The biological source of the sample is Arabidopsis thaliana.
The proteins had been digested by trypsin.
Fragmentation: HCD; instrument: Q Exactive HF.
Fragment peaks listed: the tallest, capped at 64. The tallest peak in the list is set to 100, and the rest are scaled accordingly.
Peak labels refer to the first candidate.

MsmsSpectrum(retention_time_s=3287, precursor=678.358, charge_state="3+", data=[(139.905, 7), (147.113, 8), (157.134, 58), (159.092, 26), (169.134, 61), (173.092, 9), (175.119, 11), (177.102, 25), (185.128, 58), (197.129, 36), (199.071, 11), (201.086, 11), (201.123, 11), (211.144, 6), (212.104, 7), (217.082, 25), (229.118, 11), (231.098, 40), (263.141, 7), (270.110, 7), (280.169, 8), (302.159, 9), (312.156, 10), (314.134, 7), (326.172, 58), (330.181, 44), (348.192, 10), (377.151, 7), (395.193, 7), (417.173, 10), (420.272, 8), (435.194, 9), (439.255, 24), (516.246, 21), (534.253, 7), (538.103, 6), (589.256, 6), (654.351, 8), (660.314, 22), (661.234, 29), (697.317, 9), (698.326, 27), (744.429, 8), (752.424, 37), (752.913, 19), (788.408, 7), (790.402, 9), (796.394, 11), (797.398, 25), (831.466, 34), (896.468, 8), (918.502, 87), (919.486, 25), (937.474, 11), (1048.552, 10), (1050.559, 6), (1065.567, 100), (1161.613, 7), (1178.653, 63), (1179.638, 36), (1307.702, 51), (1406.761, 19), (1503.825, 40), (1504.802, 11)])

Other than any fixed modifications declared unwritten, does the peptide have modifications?
No modification to report.

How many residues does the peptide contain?
18 residues in total.

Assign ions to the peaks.
147.113 y1, 744.429 y6, 831.466 y7, 918.502 y8, 1065.567 y9, 1178.653 y10, 1307.702 y11, 654.351 y11^2+, 1406.761 y12, 1503.825 y13, 752.424 y13^2+, 185.128 b2, 1048.552 y9-NH3, 1161.613 y10-NH3, 157.134 a2, 169.134 internal-PV-CO, 173.092 internal-AE-CO, 197.129 internal-PV, 199.071 internal-ES-H2O, 201.086 internal-AE, 201.123 internal-VE-CO, 217.082 internal-ES, 229.118 internal-VE, 314.134 internal-SEP, 326.172 internal-EPV, 330.181 internal-LFS-H2O, 348.192 internal-LFS, 439.255 internal-PVEL

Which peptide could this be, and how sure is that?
{"IAESEPVELFSSAQRIEK": "confident, 99%"}

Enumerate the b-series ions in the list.
b2.

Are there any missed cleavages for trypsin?
Total missed: 1 (after R15).